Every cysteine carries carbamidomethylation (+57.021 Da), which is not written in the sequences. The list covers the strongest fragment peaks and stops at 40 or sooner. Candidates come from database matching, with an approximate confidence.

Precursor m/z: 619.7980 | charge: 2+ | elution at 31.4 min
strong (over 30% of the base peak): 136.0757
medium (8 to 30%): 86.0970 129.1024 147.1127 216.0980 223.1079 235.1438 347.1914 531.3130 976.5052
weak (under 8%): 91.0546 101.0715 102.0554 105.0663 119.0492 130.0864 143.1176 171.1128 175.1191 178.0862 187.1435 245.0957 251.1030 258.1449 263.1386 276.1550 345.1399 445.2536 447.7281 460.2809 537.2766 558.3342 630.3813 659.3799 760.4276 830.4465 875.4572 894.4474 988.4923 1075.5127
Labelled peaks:
y1	147.1127
y2	276.1550
y3	347.1914
y4	460.2809
y5	531.3130
y6	630.3813
y9	988.4923
b2	251.1030
y1-18	129.1024
y1-17	130.0864
y2-18	258.1449
a2	223.1079
VA-28 internal	143.1176
VA internal	171.1128
imm(L/I)	86.0970
imm(E)	102.0554
imm(Y)	136.0757
What it could be:
1) YSDNEVALAEK (confidence 99%)
Modified residues: none
Calculated monoisotopic mass: 1237.5826 Da
Bond coverage: 7 of 10
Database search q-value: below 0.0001
Observed mass: 1237.581 Da
Order not fixed by the main ion series: Y1-S2, D3-E5

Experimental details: Digestion: trypsin. MS instrument: Q Exactive.